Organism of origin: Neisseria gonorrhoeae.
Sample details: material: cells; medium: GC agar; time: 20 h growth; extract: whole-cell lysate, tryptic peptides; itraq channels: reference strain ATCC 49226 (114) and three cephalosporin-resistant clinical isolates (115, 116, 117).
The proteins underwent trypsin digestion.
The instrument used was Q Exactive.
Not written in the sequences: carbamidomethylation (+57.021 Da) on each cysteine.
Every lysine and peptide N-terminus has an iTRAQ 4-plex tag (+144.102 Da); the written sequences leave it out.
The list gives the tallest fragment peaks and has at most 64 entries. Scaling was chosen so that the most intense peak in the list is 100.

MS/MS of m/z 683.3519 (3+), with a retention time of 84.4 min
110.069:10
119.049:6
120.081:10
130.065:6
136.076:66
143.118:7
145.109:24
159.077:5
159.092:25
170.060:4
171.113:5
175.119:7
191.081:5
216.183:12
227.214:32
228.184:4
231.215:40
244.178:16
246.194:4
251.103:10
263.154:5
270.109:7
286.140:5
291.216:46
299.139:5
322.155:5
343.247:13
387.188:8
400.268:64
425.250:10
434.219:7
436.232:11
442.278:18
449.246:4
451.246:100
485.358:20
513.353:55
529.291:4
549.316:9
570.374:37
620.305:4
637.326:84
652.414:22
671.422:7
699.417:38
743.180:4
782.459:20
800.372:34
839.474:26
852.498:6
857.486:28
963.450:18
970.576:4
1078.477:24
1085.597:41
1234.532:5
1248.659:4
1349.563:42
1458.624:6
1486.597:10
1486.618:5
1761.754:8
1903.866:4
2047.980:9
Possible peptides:
1) VVGIGETGLDYYWCK, 99%
Elemental formula: C89[13C]6H142N20[15N]2O26S; Theoretical neutral mass: 2047.0328 Da; Precursor error: +0.5 ppm; Matched intensity: 69%; Backbone bonds with an ion: 13 of 14; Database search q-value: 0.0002; From protein: Mg-dependent DNase (ycfH, A0A378VZ85); Position in protein: 87-101
Explained peaks: immonium Y at 136.08 | int GI-CO at 143.12 | whole tag at 145.11 | int TG at 159.08 | immonium W at 159.09 | int GI at 171.11 | a1 at 216.18 | b1 at 244.18 | int GLD at 286.14 | y1 at 291.22 | b2 at 343.25 | int TGLD at 387.19 | b3 at 400.27 | y2-NH3 at 434.22 | y2 at 451.25 | a4 at 485.36 | b4 at 513.35 | b5 at 570.37 | y3-NH3 at 620.31 | y3 at 637.33 | a6 at 671.42 | b6 at 699.42 | b7-H2O at 782.46 | b8-H2O at 839.47 | b8 at 857.49 | y5 at 963.45 | b9 at 970.58 | y6 at 1078.48 | b10 at 1085.60 | b11 at 1248.66